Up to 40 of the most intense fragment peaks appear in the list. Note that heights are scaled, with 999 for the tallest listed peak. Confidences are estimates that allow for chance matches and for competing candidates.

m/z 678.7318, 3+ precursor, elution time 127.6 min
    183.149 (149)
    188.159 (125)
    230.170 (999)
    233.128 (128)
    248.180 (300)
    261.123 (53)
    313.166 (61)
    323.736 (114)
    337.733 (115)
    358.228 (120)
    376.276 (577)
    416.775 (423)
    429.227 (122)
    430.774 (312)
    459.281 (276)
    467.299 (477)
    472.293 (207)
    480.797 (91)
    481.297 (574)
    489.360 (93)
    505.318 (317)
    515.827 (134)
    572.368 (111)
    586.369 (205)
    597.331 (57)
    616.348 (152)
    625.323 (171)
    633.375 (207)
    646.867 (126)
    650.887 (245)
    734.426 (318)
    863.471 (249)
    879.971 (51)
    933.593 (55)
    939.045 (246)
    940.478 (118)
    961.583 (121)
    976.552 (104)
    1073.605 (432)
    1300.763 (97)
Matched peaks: 376.276 [y1+ +K[+229.1629]] | 505.318 [y2+ +E] | 633.375 [y3+ +Q] | 734.426 [y4+ +T] | 863.471 [y5+ +E] | 976.552 [y6+ +L] | 1073.605 [y7+ +P] | 337.733 [b2++ +[+229.1629]-SK[+229.1629]] | 430.774 [b3++ +W] | 961.583 [b4+ +T] | 481.297 [b4++] | 586.369 [b6++ +PL] | 1300.763 [b7+ +E] | 650.887 [b7++] | 616.348 [y3-NH3+] | 472.293 [b4-H2O++] | 933.593 [a4+] | 230.170 [tag ion]
Best candidate: [+229.1629]-SK[+229.1629]WTPLETQEK[+229.1629] - almost certain
Modified residues: a TMT 6/10/11-plex tag on the N-terminus, a TMT 6/10/11-plex tag on K2 and a TMT 6/10/11-plex tag on K11
Formula: C84[13C]12H155N18[15N]3O26
Calculated monoisotopic mass: 2033.1766 Da
Precursor error: -1.5 ppm
Matched intensity: 60%
Cleavages seen: 9 of 10
Protein: Polypeptide N-acetylgalactosaminyltransferase 6 (GALNT6, Q8NCL4)
Protein positions: 123-133

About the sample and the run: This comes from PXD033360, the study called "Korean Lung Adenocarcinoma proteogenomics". The sample was taken from Homo sapiens. The sample: material: lung tissue; clinical group: never-smoker lung adenocarcinoma without EGFR or ALK alteration; extract: tryptic peptides, high-pH reversed-phase fraction, global proteome; fraction: 13. Digestion: trypsin. The spectra come from Q Exactive, and fragmentation was by HCD.